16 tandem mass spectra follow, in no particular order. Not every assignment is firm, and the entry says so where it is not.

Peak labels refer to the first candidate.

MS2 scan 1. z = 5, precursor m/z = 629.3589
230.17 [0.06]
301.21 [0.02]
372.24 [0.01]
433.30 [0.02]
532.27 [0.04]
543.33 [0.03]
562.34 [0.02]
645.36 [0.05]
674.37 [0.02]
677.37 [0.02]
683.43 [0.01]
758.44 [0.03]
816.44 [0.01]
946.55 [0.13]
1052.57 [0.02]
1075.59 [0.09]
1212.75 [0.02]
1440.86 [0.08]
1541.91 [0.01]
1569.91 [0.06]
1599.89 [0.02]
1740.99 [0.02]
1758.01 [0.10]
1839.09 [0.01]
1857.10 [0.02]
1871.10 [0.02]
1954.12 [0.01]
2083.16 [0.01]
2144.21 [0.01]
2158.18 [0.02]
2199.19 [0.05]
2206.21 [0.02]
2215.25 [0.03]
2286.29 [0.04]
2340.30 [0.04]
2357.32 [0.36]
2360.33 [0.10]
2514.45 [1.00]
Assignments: 1052.57 y7 | 301.21 b1 | 543.33 b3 | 674.37 b4 | 1758.01 b13 | 1740.99 b13-NH3 | 230.17 tag ion
Assignment: (tmt)-AIEMLGGELGSK(tmt)IPVHPNDHVNK(tmt)
Estimated confidence: 90%
Formula: C131[13C]12H235N34[15N]3O39S
Calculated monoisotopic mass: 3141.7577 Da
Precursor mass error: +0.1 ppm
Bond coverage: 5 of 22
Organism: Homo sapiens

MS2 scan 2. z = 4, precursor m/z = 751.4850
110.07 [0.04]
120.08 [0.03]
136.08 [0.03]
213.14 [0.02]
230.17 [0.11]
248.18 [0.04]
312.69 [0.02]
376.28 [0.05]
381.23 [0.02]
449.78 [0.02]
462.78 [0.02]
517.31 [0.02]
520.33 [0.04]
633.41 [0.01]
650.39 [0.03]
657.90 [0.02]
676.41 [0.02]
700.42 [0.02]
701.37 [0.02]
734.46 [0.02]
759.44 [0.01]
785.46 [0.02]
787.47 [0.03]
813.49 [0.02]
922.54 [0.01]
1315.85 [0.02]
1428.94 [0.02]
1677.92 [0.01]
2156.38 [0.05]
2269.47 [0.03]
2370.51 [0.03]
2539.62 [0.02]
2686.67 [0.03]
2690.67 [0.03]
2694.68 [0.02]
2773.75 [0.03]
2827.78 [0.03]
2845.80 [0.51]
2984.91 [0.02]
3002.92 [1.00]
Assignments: 376.28 y1 | 520.33 y3 | 633.41 y4 | 734.46 y5 | 1315.85 b5 | 1428.94 b6 | 2156.38 b10 | 2269.47 b11 | 2370.51 b12 | 3002.92 p | 230.17 tag ion
Assignment: (tmt)-K(tmt)ELK(tmt)ELIQK(tmt)ELTIGSK(tmt)
Estimated confidence: 90%
Formula: C123[13C]20H249N26[15N]5O36
Calculated monoisotopic mass: 3001.9129 Da
Precursor mass error: -0.7 ppm
Bond coverage: 7 of 15
Organism: Homo sapiens

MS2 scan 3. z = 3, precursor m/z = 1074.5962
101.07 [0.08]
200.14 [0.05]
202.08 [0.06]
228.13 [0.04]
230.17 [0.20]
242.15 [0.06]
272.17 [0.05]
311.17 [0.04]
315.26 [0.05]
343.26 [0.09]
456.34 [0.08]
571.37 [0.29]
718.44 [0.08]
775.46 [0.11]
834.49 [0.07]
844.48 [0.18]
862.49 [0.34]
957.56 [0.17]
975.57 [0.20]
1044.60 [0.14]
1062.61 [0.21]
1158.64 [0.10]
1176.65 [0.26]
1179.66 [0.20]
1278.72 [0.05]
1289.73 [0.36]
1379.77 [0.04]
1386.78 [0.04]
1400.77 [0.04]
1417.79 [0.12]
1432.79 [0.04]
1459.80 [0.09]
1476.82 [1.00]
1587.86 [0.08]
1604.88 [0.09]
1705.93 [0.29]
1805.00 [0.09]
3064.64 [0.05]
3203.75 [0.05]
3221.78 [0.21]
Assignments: 272.17 y2 | 1179.66 y8 | 1278.72 y9 | 1379.77 y10 | 1476.82 y11 | 1604.88 y12 | 1705.93 y13 | 1805.00 y14 | 343.26 b1 | 456.34 b2 | 571.37 b3 | 718.44 b4 | 775.46 b5 | 862.49 b6 | 975.57 b7 | 1062.61 b8 | 1176.65 b9 | 1289.73 b10 | 1417.79 b11 | 1459.80 y11-NH3 | 1587.86 y12-NH3 | 844.48 b6-H2O | 957.56 b7-H2O | 1044.60 b8-H2O | 1158.64 b9-H2O | 1400.77 b11-NH3 | 315.26 a1 | 834.49 a6 | 3221.78 p | 200.14 int(NL-CO) | 202.08 int(SN) | 228.13 int(NL) | 242.15 int(LQ) | 101.07 Imm-Q | 230.17 tag ion
Assignment: (tmt)-LLDFGSLSNLQVTQPTVGMNFK(tmt)TPR
Estimated confidence: 99%
Formula: C139[13C]8H239N35[15N]2O41S
Calculated monoisotopic mass: 3220.7684 Da
Precursor mass error: -0.5 ppm
Bond coverage: 18 of 24
Organism: Homo sapiens

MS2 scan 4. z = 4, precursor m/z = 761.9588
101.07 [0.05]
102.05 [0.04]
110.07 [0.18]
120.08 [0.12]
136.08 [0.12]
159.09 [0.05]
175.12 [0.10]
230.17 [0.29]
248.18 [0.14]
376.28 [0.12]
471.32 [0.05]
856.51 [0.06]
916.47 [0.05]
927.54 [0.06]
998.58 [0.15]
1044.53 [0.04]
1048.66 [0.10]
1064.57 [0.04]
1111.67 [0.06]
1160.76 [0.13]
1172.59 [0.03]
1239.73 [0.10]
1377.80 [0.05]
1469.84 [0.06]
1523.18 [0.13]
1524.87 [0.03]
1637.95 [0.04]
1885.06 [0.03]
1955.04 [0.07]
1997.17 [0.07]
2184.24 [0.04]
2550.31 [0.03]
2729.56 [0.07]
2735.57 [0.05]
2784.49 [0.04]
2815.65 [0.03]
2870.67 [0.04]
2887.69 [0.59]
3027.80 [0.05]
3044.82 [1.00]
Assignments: 376.28 y1 | 1048.66 y4 | 1885.06 y11 | 1160.76 b4 | 1997.17 b11 | 3044.82 p | 102.05 Imm-E | 120.08 Imm-F | 159.09 Imm-W | 230.17 tag ion
Assignment: (tmt)-TK(tmt)K(tmt)DFINFISDK(tmt)EWK(tmt)
Estimated confidence: 60%
Could also be: something unlisted - 40%

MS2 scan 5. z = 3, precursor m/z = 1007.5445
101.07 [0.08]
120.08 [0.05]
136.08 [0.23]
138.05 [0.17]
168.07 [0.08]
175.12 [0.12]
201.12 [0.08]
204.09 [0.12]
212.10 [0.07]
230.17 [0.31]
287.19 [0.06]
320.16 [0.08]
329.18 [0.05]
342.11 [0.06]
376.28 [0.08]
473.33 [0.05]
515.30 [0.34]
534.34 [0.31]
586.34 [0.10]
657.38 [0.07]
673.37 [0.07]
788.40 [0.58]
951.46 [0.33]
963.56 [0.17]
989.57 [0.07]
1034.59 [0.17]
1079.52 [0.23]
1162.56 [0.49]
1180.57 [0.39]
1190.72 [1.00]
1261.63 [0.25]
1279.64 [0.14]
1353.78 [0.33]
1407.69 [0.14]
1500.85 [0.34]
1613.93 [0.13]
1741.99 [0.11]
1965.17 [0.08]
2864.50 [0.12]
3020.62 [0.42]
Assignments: 376.28 y1 | 534.34 y3 | 1190.72 y7 | 1353.78 y8 | 1500.85 y9 | 1613.93 y10 | 1741.99 y11 | 287.19 b1 | 515.30 b3 | 586.34 b4 | 673.37 b5 | 788.40 b6 | 951.46 b7 | 1079.52 b8 | 1180.57 b9 | 1279.64 b10 | 1407.69 b11 | 1162.56 b9-H2O | 1261.63 b10-H2O | 3020.62 p | 201.12 int(TV) | 329.18 int(QTV) | 657.38 int(PSK(tmt)D) | 101.07 Imm-Q | 120.08 Imm-F | 136.08 Imm-Y | 230.17 tag ion
Assignment: (tmt)-GIDASDYQTVQIFYPSK(tmt)DGTK(tmt)
Estimated confidence: 99%
Formula: C128[13C]12H217N28[15N]3O42
Calculated monoisotopic mass: 3019.6111 Da
Precursor mass error: +0.2 ppm
Bond coverage: 15 of 20
Organism: Homo sapiens

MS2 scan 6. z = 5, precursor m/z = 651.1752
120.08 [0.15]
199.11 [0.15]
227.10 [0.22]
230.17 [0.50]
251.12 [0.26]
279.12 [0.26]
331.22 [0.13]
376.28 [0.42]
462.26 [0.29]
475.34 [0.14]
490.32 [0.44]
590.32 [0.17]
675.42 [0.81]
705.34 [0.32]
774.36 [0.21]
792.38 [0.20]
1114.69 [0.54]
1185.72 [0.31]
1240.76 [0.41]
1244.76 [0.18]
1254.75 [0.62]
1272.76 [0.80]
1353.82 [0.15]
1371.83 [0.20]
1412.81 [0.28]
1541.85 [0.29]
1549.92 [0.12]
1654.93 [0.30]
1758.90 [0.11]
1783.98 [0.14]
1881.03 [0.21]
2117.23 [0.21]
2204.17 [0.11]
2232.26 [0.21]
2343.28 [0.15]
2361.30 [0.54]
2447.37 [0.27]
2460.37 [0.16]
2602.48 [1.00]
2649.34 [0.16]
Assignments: 376.28 y1 | 475.34 y2 | 1240.76 y9 | 1412.81 y11 | 1541.85 y12 | 1654.93 y13 | 1783.98 y14 | 1881.03 y15 | 1114.69 b6 | 1185.72 b7 | 1272.76 b8 | 1371.83 b9 | 1254.75 b8-H2O | 1353.82 b9-H2O | 1244.76 a8 | 230.17 tag ion
Assignment: (tmt)-LK(tmt)GEIDASVPELEGDLRGPQVDVK(tmt)
Estimated confidence: 90%
Formula: C135[13C]12H246N33[15N]3O45
Calculated monoisotopic mass: 3250.8381 Da
Precursor mass error: +0.5 ppm
Bond coverage: 11 of 23
Organism: Homo sapiens

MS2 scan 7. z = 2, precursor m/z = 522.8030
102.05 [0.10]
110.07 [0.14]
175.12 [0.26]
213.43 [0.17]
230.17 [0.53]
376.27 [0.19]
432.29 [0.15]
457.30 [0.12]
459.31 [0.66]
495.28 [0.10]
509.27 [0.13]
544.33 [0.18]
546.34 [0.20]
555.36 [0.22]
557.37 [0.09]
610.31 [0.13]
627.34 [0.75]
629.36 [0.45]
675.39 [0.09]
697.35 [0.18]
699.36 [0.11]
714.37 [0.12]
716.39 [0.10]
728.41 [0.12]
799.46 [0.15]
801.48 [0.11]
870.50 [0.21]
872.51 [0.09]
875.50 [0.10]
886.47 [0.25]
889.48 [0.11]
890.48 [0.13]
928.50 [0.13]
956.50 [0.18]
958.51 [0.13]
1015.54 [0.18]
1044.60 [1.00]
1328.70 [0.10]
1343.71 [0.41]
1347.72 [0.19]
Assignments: 175.12 y1 | 728.41 b5 | 799.46 b6 | 870.50 b7 | 1044.60 p | 102.05 Imm-E | 230.17 tag ion
Assignment: (tmt)-LAQGEAAR
Estimated confidence: 65%
Could also be: something unlisted - 35%

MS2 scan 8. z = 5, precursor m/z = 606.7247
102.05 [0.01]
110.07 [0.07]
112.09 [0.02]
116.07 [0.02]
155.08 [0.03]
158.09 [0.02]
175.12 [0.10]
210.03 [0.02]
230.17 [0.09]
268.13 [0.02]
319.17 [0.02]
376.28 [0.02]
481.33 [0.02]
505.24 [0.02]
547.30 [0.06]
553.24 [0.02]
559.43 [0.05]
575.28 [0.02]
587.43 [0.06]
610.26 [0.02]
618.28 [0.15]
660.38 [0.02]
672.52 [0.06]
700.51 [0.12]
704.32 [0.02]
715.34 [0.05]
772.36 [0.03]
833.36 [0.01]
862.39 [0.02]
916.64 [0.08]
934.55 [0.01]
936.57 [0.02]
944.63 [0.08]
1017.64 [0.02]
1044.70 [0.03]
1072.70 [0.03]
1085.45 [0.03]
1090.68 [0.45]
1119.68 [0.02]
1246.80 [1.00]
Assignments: 376.28 y1 | 575.28 b3 | 704.32 b4 | 833.36 b5 | 1085.45 b7 | 862.39 b13-NH3++ | 102.05 Imm-E | 110.07 Imm-H | 112.09 Imm-R-NH3 | 230.17 tag ion
Assignment: (tmt)-C(cam)GQEEHDVLLSNEEDRK(tmt)VGK(tmt)
Estimated confidence: 90%
Formula: C119[13C]12H216N33[15N]3O43S
Calculated monoisotopic mass: 3028.5856 Da
Precursor mass error: +0.5 ppm
Bond coverage: 5 of 19
Organism: Homo sapiens

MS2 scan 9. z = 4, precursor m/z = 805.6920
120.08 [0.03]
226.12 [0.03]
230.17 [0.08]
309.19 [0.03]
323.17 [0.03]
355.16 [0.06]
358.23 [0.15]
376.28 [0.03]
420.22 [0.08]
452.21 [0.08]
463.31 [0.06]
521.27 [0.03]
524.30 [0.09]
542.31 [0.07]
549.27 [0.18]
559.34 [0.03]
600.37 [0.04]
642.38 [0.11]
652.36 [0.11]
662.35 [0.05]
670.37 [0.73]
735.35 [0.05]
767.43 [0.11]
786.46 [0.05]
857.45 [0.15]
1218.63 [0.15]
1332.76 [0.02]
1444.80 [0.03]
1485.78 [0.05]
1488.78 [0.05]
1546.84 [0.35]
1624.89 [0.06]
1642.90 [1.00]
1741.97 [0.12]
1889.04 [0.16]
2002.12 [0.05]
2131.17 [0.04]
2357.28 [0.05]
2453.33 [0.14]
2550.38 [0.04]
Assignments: 376.28 y1 | 463.31 y2 | 600.37 y3 | 857.45 y5 | 1444.80 y8 | 1642.90 y10 | 1741.97 y11 | 1889.04 y12 | 2002.12 y13 | 2131.17 y14 | 2453.33 y17 | 2550.38 y18 | 358.23 b1 | 542.31 b3 | 670.37 b4 | 767.43 b5 | 1218.63 b9 | 420.22 y5-H2O++ | 1624.89 y10-H2O | 524.30 b3-H2O | 652.36 b4-H2O | 642.38 a4 | 226.12 int(QP) | 323.17 int(QPP) | 355.16 int(PQE) | 452.21 int(PPQE) | 549.27 int(PPPQE) | 662.35 int(PPPQEI) | 786.46 int(PTTK(tmt)E) | 120.08 Imm-F | 230.17 tag ion
Assignment: (tmt)-QPSQPPPQEIFVPTTK(tmt)EPC(cam)HSK(tmt)
Estimated confidence: 99%
Formula: C136[13C]12H234N33[15N]3O41S
Calculated monoisotopic mass: 3218.7367 Da
Precursor mass error: +0.7 ppm
Bond coverage: 14 of 21
Organism: Homo sapiens

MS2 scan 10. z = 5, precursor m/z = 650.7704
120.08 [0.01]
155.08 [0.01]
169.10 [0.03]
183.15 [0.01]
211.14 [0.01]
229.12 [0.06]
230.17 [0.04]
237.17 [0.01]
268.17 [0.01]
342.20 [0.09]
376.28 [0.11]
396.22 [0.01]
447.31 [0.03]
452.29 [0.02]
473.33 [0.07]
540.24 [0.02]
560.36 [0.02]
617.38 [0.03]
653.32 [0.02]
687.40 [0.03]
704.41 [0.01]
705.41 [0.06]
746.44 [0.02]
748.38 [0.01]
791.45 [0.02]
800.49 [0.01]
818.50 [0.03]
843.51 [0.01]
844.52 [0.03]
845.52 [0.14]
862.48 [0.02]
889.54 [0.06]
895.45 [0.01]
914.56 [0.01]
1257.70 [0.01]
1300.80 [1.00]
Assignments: 376.28 y1 | 473.33 y2 | 237.17 y2++ | 560.36 y3 | 617.38 y4 | 704.41 y5 | 791.45 y6 | 396.22 y6++ | 862.48 y7 | 1257.70 y11 | 705.41 b5 | 818.50 b6 | 889.54 b7 | 687.40 b5-H2O | 800.49 b6-H2O | 268.17 int(PAV) | 452.29 int(PLLQ) | 120.08 Imm-F | 230.17 tag ion
Assignment: (tmt)-LFAGSLAPLLQPGAAGGEIPAVQASSGSPK(tmt)
Estimated confidence: 90%
Formula: C141[13C]8H243N35[15N]2O43
Calculated monoisotopic mass: 3248.8175 Da
Precursor mass error: -0.6 ppm
Bond coverage: 11 of 29
Organism: Homo sapiens

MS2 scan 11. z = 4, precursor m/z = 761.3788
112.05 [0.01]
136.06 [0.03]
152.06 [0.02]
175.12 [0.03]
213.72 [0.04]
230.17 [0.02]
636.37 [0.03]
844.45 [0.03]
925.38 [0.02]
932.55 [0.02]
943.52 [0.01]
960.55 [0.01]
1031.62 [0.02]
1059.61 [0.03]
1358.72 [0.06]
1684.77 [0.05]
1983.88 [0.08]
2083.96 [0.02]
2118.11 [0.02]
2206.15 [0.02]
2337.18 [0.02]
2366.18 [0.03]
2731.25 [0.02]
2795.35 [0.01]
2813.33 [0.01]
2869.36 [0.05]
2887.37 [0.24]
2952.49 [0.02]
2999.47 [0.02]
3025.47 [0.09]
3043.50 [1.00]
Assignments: 175.12 y1 | 925.38 y7 | 1684.77 y11 | 1983.88 y14 | 636.37 b3 | 960.55 b7 | 1059.61 b8 | 1358.72 b11 | 2118.11 b15 | 844.45 b6-NH3 | 943.52 b7-NH3 | 932.55 a7 | 1031.62 a8 | 230.17 tag ion
Assignment: (tmt)-SYRPGAVVPSDK(tmt)NC(cam)QSC(cam)LC(cam)TER
Estimated confidence: 90%
Formula: C120[13C]8H210N36[15N]2O41S3
Calculated monoisotopic mass: 3041.4887 Da
Precursor mass error: -0.9 ppm
Bond coverage: 6 of 21
Organism: Homo sapiens

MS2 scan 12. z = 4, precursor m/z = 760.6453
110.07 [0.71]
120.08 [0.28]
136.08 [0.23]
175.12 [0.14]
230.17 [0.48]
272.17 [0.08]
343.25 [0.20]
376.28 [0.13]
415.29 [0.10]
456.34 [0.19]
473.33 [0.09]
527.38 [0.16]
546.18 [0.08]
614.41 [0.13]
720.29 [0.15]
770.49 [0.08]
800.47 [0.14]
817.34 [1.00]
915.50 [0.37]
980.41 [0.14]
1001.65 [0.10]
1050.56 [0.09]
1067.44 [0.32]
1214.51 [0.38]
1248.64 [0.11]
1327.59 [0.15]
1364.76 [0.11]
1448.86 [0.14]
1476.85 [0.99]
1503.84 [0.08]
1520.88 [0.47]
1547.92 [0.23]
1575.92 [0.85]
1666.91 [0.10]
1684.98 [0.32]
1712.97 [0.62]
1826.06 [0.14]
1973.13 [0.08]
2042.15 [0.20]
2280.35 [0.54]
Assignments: 175.12 y1 | 272.17 y2 | 720.29 y5 | 817.34 y6 | 980.41 y7 | 1067.44 y8 | 1214.51 y9 | 1327.59 y10 | 343.25 b1 | 456.34 b2 | 527.38 b3 | 614.41 b4 | 800.47 b6 | 915.50 b7 | 1476.85 b10 | 1575.92 b11 | 1712.97 b12 | 1826.06 b13 | 1973.13 b14 | 2042.15 b15-H2O | 1448.86 a10 | 1547.92 a11 | 1684.98 a12 | 415.29 int(GK(tmt)) | 546.18 int(PC(cam)C(cam)Q) | 110.07 Imm-H | 120.08 Imm-F | 136.08 Imm-Y | 230.17 tag ion
Assignment: (tmt)-LLASADDFGK(tmt)VHLFSYPC(cam)C(cam)QPR
Estimated confidence: 99%
Formula: C131[13C]8H213N33[15N]2O37S2
Calculated monoisotopic mass: 3038.5512 Da
Precursor mass error: +0.3 ppm
Bond coverage: 16 of 21
Organism: Homo sapiens

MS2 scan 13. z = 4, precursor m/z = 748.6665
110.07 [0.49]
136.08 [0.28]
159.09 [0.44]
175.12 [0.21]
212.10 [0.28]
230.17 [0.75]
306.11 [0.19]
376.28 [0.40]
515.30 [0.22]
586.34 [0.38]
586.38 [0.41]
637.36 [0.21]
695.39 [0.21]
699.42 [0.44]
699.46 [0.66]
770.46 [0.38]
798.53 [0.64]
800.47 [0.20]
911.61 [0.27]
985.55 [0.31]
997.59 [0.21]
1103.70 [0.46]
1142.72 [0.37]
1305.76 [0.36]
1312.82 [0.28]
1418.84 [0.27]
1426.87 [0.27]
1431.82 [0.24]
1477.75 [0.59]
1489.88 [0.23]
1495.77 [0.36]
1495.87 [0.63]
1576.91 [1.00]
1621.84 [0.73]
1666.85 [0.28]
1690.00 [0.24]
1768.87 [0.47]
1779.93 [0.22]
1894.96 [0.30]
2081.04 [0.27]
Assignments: 376.28 y1 | 637.36 y3 | 1666.85 y10 | 1779.93 y11 | 1894.96 y12 | 2081.04 y13 | 586.38 b4 | 699.46 b5 | 798.53 b6 | 911.61 b7 | 159.09 Imm-W | 230.17 tag ion
Assignment: (tmt)-LGSVLVLWDINK(tmt)EGNEETC(cam)K(tmt)
Estimated confidence: 90%
Formula: C124[13C]12H222N29[15N]3O40S
Calculated monoisotopic mass: 2990.6355 Da
Precursor mass error: +0.5 ppm
Bond coverage: 9 of 19
Organism: Homo sapiens

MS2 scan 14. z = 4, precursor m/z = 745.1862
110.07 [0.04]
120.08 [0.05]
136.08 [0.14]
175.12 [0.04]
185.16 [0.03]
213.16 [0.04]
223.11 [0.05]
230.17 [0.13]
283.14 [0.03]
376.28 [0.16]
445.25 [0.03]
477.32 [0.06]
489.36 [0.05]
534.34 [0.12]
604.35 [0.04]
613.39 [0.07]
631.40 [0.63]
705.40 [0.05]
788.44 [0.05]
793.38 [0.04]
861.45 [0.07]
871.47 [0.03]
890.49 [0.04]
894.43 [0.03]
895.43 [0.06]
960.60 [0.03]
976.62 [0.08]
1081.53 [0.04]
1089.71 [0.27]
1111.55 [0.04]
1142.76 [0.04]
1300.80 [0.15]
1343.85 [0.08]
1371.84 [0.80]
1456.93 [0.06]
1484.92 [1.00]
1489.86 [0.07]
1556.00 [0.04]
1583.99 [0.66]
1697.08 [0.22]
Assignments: 376.28 y1 | 477.32 y2 | 534.34 y3 | 631.40 y4 | 861.45 y6 | 1111.55 y8 | 976.62 b4 | 1089.71 b5 | 1300.80 b8 | 1371.84 b9 | 1484.92 b10 | 1583.99 b11 | 1697.08 b12 | 613.39 y4-H2O | 1343.85 a9 | 1456.93 a10 | 1556.00 a11 | 185.16 int(LV-CO) | 213.16 int(LV) | 283.14 int(PGGA) | 120.08 Imm-F | 136.08 Imm-Y | 230.17 tag ion
Assignment: (tmt)-FLK(tmt)EIPGGALVLVASYDDPGTK(tmt)
Estimated confidence: 99%
Formula: C130[13C]12H228N27[15N]3O38
Calculated monoisotopic mass: 2976.7144 Da
Precursor mass error: +0.4 ppm
Bond coverage: 13 of 21
Organism: Homo sapiens

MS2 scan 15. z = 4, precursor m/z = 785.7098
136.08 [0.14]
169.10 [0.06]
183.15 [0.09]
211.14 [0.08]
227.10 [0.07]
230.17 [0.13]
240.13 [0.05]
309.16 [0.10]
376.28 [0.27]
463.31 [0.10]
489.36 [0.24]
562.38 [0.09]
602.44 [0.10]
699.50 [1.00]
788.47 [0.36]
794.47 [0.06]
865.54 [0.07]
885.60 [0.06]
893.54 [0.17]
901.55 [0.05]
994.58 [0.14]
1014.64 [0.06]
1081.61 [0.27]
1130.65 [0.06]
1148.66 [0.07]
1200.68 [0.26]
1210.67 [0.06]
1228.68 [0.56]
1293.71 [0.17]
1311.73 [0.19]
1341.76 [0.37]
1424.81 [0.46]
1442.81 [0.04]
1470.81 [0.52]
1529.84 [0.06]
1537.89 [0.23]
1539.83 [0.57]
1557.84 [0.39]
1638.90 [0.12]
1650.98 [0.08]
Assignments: 376.28 y1 | 463.31 y2 | 562.38 y3 | 788.47 y5 | 901.55 y6 | 794.47 b6 | 893.54 b7 | 1148.66 b10 | 1311.73 b11 | 1424.81 b12 | 1537.89 b13 | 1650.98 b14 | 1130.65 b10-H2O | 1293.71 b11-H2O | 865.54 a7 | 240.13 int(PAA) | 136.08 Imm-Y | 230.17 tag ion
Assignment: (tmt)-SLVHAGVPASYLLIPAASYVLPEVSK(tmt)
Estimated confidence: 90%
Formula: C142[13C]8H241N31[15N]2O39
Calculated monoisotopic mass: 3138.8099 Da
Precursor mass error: +0.1 ppm
Bond coverage: 12 of 25
Organism: Homo sapiens

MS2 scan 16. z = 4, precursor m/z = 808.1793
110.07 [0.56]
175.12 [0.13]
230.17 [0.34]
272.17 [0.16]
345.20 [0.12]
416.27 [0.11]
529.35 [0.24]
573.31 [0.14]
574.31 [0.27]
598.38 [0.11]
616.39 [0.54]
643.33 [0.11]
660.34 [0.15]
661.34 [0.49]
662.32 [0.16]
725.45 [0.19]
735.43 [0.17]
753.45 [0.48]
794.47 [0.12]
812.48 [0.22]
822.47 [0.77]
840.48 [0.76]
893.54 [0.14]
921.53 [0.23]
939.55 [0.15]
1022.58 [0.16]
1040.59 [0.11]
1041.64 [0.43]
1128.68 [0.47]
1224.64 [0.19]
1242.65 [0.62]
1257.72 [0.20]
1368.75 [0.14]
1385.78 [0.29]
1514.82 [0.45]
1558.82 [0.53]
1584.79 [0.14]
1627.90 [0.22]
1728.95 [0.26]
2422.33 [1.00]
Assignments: 175.12 y1 | 272.17 y2 | 1041.64 y7 | 1128.68 y8 | 1257.72 y9 | 1385.78 y10 | 1514.82 y11 | 1627.90 y12 | 1728.95 y13 | 416.27 b2 | 529.35 b3 | 616.39 b4 | 753.45 b5 | 840.48 b6 | 939.55 b7 | 1040.59 b8 | 1242.65 b10 | 1368.75 y10-NH3 | 598.38 b4-H2O | 735.43 b5-H2O | 822.47 b6-H2O | 921.53 b7-H2O | 1022.58 b8-H2O | 1224.64 b10-H2O | 1584.79 b13-H2O | 725.45 a5 | 812.48 a6 | 110.07 Imm-H | 230.17 tag ion
Assignment: (tmt)-SVISHSVTSDMQTIEQESPIMAK(tmt)PR
Estimated confidence: 99%
Formula: C132[13C]8H235N35[15N]2O45S2
Calculated monoisotopic mass: 3228.6888 Da
Precursor mass error: -0.2 ppm
Bond coverage: 17 of 24
Organism: Homo sapiens

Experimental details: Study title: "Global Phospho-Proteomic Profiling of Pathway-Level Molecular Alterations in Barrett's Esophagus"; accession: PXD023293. This sample is of Homo sapiens origin. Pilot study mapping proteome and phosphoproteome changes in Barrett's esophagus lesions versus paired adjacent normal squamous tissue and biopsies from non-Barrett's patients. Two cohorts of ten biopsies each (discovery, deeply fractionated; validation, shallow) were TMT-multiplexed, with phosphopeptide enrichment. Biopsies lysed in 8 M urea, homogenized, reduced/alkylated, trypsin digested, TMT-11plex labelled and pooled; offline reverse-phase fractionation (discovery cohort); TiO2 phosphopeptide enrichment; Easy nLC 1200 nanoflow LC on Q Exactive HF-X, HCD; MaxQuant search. Proteins were proteolysed with trypsin. MS used: Q Exactive HF-X. Charge deconvolution was applied to those fragments whose charge was readable.